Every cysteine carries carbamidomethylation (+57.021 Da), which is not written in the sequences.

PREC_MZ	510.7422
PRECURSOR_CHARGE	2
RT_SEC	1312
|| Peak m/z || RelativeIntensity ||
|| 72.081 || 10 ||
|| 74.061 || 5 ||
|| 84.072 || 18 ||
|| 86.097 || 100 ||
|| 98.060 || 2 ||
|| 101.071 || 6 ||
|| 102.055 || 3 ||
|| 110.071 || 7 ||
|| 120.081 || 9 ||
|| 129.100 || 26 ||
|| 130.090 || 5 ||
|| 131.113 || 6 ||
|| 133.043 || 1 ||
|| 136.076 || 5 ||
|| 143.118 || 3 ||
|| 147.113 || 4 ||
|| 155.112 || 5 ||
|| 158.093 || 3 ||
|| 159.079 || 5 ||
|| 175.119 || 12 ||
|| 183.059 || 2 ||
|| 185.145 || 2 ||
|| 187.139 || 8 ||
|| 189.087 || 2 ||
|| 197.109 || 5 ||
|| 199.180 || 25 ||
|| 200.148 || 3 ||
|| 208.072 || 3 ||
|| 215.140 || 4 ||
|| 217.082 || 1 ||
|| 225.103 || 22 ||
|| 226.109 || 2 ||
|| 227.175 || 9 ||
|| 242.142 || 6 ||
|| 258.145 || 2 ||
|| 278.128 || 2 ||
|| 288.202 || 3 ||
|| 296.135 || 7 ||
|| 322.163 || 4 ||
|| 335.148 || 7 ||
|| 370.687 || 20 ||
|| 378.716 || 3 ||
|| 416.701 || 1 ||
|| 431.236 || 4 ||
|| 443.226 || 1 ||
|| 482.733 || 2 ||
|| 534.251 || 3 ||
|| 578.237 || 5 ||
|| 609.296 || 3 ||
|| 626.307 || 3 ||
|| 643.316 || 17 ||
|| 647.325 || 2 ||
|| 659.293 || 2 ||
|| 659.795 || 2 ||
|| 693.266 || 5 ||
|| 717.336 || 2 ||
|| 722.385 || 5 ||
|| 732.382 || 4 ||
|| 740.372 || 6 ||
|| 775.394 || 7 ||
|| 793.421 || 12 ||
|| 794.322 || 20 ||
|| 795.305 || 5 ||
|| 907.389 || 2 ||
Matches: {"LLTDQDCR": "99%"}
Modified residues: only the fixed ones | Molecular formula: C40H69N13O16S | Calculated mass: 1019.4706 Da | Precursor error: -0.7 ppm | Cleavages seen: 6 of 7 | Stretches of unproven order: Q5-D6
Identified fragments:
y1	175.12
y2	335.15
y4	578.24
y5	693.27
y6	794.32
y7	907.39
b2	227.18
y1-NH3	158.09
a2	199.18
immonium T	74.06
immonium L/I	86.10
immonium Q	101.07
immonium C(cam)	133.04

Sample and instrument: In terms of species, the sample is from Musa AAB Group. Sample details: material: fruit pulp; extract: phenol extraction, ammonium acetate precipitation, tryptic digest. Digest: trypsin. Recorded on Q Exactive.